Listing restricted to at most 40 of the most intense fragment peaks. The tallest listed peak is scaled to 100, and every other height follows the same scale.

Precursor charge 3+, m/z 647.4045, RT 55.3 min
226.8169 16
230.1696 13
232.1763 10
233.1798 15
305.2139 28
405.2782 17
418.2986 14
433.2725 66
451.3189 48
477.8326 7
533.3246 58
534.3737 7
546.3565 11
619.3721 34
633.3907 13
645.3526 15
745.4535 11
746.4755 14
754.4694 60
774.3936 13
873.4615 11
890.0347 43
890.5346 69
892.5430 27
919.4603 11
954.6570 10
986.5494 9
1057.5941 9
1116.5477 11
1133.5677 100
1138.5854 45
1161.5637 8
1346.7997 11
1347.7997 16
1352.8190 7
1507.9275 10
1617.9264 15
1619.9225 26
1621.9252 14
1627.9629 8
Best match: (+304.21)-QPDEVLAK(+304.21)K(+304.21)
Assignment confidence: 99%
PTMs: a TMTpro tag on the N-terminus, a TMTpro tag on K8 and a TMTpro tag on K9
Error: -0.4 ppm
Matched intensity: 32%
Measured neutral mass: 1939.192 Da
Order not fixed by the main ion series: P2-D3, A7-K8
Peak identities: intact tag (305.2139), a(1) (405.2782), b(1) (433.2725), y(1) (451.3189), y(3)++ (477.8326), y(4)++ (534.3737), b(3) (645.3526), y(8)++ (754.4694), b(4) (774.3936), b(5) (873.4615), y(3) (954.6570), b(6) (986.5494), y(8) (1507.9275)

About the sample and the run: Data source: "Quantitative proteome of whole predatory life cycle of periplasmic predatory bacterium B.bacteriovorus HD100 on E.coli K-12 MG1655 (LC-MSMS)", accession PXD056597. Species sampled: Bdellovibrio bacteriovorus HD100. Sample conditions: strain: HD100 and K-12 MG1655; material: cell pellet; genotype: wild type; medium: Ca/HEPES buffer. Digestion was done with trypsin. The instrument used was Orbitrap Fusion Lumos.